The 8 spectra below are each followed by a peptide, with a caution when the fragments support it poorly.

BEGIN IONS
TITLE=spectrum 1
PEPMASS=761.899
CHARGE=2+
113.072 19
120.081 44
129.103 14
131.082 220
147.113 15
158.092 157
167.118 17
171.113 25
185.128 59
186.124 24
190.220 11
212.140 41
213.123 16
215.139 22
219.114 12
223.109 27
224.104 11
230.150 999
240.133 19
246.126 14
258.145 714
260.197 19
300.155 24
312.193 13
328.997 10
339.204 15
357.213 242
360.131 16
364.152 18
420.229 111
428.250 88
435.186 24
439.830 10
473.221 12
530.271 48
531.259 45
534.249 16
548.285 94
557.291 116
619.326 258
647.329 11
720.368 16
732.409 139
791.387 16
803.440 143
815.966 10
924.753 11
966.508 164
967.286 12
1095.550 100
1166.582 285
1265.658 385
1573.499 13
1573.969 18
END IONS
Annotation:
129.103,y1-H2O
131.082,a1
147.113,y1
171.113,int. VA
185.128,int. AI
230.150,a2
240.133,b2-H2O
258.145,b2
260.197,y2
300.155,int. VAE
339.204,b3-H2O
357.213,b3
360.131,int. AQC[Carbamidomethyl]
364.152,int. AEY
420.229,y3
428.250,b4
435.186,int. AEYA
530.271,y4-H2O
531.259,y4-NH3
548.285,y4
557.291,b5
619.326,y5
732.409,y6
791.387,b7
803.440,y7
966.508,y8
1095.550,y9
1166.582,y10
1265.658,y11
Sequence: [Carbamidomethyl]-TVVAEYAIAQC[Carbamidomethyl]LK [low]

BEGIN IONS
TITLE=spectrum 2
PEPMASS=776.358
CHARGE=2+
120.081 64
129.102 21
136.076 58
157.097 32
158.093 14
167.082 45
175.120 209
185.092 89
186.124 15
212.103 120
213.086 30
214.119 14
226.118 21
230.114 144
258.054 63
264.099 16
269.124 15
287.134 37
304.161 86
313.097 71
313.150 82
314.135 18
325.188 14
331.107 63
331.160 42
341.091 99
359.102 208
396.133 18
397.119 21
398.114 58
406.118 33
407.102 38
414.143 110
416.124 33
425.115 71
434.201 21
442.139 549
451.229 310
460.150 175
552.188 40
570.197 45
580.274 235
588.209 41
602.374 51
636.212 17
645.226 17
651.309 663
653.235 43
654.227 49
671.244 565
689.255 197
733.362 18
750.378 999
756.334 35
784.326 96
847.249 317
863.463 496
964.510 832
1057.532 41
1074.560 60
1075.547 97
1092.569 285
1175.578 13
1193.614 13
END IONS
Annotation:
120.081,imm(F)
158.093,y1-NH3
175.120,y1
212.103,int. TQ-H2O
230.114,int. TQ
258.054,b2
287.134,y2-NH3
304.161,y2
313.150,int. TTQ-H2O
331.107,a3
331.160,int. TTQ
341.091,b3-H2O
359.102,b3
434.201,y3-NH3
442.139,b4-H2O
451.229,y3
460.150,b4
570.197,b5-H2O
580.274,y4
588.209,b5
651.309,y5
671.244,b6-H2O
689.255,b6
750.378,y6
784.326,b7-H2O
863.463,y7
964.510,y8
1074.560,y9-H2O
1075.547,y9-NH3
1092.569,y9
1193.614,y10
Sequence: C[Carbamidomethyl]N[Ammonia-loss]TTQTIVAEFER [moderate]

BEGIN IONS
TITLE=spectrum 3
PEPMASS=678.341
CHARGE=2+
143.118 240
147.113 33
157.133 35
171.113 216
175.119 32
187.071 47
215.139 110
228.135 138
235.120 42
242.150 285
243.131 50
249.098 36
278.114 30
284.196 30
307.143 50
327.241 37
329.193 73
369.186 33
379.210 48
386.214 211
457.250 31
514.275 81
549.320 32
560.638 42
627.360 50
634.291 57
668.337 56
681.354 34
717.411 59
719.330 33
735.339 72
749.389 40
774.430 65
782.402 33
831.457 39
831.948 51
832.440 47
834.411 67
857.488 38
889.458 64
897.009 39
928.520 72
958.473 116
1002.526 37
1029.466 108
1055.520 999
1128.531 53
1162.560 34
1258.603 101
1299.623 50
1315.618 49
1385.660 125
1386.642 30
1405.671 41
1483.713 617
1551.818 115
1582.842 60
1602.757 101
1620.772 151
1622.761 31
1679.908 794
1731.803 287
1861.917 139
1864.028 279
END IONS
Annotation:
147.113,y1
187.071,b2
307.143,y2
634.291,y5
958.473,y8
1055.520,y9
Sequence: GEIPPLNPTEC[Carbamidomethyl]K at M+1 [very high]
Monoisotopic mass: 1353.6599 Da
Source protein: Clustered mitochondria protein homolog (CLU1, A0A444RVN0)
Protein's organism: Verticillium dahliae

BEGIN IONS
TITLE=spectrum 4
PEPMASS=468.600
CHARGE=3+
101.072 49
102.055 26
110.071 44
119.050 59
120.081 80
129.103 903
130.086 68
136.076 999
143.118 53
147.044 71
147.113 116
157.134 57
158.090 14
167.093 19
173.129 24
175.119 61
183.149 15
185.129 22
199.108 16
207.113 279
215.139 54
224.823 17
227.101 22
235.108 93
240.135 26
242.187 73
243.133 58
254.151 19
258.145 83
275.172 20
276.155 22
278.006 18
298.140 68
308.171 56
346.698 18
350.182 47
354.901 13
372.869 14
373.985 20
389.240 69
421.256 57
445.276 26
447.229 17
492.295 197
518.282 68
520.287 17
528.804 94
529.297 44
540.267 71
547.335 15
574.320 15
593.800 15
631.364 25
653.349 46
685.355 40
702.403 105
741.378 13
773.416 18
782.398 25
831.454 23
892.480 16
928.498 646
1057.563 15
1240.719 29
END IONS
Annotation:
102.055,imm(E)
129.103,y1-H2O
130.086,y1-NH3
136.076,imm(Y)
147.113,y1
157.134,int. AL-CO
185.129,int. AL
199.108,int. PE-CO
207.113,a2
215.139,int. LE-CO
227.101,int. PE
235.108,b2
242.187,int. LK
243.133,int. LE
258.145,y2-H2O
276.155,y2
298.140,int. PEA
389.240,y3
518.282,y4
520.287,y9-NH3++
528.804,y9++
540.267,int. PEALE
631.364,y5
653.349,int. PEALEL
685.355,b6-NH3
702.403,y6
773.416,b7
831.454,y7
928.498,y8
1240.719,y11
Sequence: YALKPEALELEK [high]
Monoisotopic mass: 1402.7708 Da
Source protein: Alpha N-terminal protein methyltransferase 1 (VDGE_30149, A0A444RYE9)
Protein's organism: Verticillium dahliae
Specificity: one end was not made by the enzyme

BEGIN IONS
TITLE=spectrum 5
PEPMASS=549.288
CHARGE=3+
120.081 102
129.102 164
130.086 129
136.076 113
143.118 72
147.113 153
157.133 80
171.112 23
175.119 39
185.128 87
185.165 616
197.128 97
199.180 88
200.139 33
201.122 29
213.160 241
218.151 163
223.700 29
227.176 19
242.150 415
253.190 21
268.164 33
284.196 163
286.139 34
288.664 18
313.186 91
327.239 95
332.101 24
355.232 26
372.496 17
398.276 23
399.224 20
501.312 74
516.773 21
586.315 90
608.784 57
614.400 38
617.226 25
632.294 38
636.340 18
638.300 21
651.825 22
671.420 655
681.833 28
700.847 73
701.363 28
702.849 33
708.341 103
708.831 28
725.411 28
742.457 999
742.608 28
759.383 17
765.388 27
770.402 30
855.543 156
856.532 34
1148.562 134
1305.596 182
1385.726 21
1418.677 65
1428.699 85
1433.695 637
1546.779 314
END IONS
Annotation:
129.102,y1-H2O
130.086,y1-NH3
147.113,y1
185.165,a2
200.139,y2-H2O
201.122,y2-NH3
213.160,b2
218.151,y2
284.196,b3
586.315,y6
632.294,y12++
681.833,y13++
708.341,y14-H2O++
708.831,y14-NH3++
770.402,y8
1428.699,b14
1433.695,y14
1546.779,y15
Sequence: VLAVDLLNPSPAAEAK with a calcium ion in place of two protons (+37.947 Da) (unlocalised) [high]
Source protein: 40S ribosomal protein S27 (BJF96_g3731, A0A2J8CTE9)
Protein's organism: Verticillium dahliae

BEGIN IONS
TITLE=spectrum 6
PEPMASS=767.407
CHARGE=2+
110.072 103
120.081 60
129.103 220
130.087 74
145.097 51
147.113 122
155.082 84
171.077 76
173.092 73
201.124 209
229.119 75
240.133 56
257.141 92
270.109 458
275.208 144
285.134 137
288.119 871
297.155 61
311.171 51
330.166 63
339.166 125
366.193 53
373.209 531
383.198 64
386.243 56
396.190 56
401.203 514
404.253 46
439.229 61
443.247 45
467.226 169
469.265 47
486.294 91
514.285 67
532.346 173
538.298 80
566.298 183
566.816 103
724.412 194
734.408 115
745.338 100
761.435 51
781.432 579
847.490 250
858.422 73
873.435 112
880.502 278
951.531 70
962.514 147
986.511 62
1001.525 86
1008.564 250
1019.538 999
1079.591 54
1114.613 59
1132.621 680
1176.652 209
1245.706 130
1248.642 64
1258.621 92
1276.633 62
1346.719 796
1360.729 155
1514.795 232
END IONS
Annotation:
129.103,y1-H2O
130.087,y1-NH3
145.097,a2
147.113,y1
155.082,b2-H2O
173.092,b2
201.124,int. LS
229.119,int. DI
270.109,b3-H2O
275.208,y2
288.119,b3
330.166,int. TDI
373.209,a4
386.243,y3-H2O
401.203,b4
404.253,y3
443.247,int. TDIL
486.294,a5
514.285,b5
532.346,y4
566.816,y10++
734.408,y6
847.490,y7
962.514,y8
1001.525,y9-H2O
1019.538,y9
1114.613,y10-H2O
1132.621,y10
1245.706,y11
1258.621,b12
1360.729,y12
Sequence: ATDILGDLSDKEKK at M+1 [high]
Monoisotopic mass: 1531.8094 Da

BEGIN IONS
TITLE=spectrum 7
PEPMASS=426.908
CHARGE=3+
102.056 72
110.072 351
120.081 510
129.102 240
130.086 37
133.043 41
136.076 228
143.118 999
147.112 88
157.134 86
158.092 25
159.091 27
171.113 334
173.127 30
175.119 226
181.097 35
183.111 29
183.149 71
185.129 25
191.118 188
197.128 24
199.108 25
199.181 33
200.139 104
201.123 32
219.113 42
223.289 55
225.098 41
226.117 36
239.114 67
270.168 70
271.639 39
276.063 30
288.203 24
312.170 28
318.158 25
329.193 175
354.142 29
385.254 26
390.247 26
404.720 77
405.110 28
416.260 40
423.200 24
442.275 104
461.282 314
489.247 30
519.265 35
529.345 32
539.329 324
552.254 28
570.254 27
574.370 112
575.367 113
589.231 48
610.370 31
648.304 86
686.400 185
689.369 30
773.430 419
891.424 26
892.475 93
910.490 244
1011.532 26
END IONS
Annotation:
110.072,imm(H)
120.081,imm(F)
143.118,a2
158.092,y1-NH3
171.113,b2
175.119,y1
181.097,int. PT-H2O
197.128,int. VP
199.108,int. PT
225.098,int. HS
239.114,int. TH
270.168,y5++
312.170,y3-NH3
329.193,y3
423.200,int. PTHS
442.275,y4
539.329,y5
686.400,y6
773.430,y7
892.475,y8-H2O
910.490,y8
1011.532,y9
Sequence: AVPTHSFPLGPR [high]
Monoisotopic mass: 1277.6881 Da

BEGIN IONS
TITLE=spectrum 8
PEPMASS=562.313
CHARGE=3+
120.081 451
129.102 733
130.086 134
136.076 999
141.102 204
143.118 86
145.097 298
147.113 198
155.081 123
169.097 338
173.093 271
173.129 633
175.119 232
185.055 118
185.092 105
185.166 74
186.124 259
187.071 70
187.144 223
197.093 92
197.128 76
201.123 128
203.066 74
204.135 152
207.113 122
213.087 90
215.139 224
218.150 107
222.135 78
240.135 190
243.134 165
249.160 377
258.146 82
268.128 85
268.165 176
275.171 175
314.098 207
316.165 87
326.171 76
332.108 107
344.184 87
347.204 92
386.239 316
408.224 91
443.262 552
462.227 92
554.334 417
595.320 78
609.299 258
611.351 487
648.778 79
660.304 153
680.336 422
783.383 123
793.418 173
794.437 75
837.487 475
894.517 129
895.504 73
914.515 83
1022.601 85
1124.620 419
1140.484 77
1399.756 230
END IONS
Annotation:
120.081,imm(F)
129.102,y1-H2O
130.086,y1-NH3
145.097,y3++
147.113,y1
155.081,b2-H2O
173.093,b2
201.123,y2-NH3
218.150,y2
240.135,int. APA
268.165,b3-H2O
326.171,int. TLE-H2O
344.184,int. TLE
386.239,y4
408.224,int. PAPAA
554.334,y6
837.487,y9
1022.601,y10
1399.756,y13
Sequence: ATLETFK[Carbamidomethyl]PSVPAPAAK [low]

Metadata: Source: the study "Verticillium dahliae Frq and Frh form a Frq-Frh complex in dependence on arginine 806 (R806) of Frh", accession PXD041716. The sample derives from Verticillium dahliae JR2. The digest was prepared with trypsin. Which instrument? Q Exactive HF. Processing: isotope clusters collapsed and converted to charge 1; other peaks left as measured.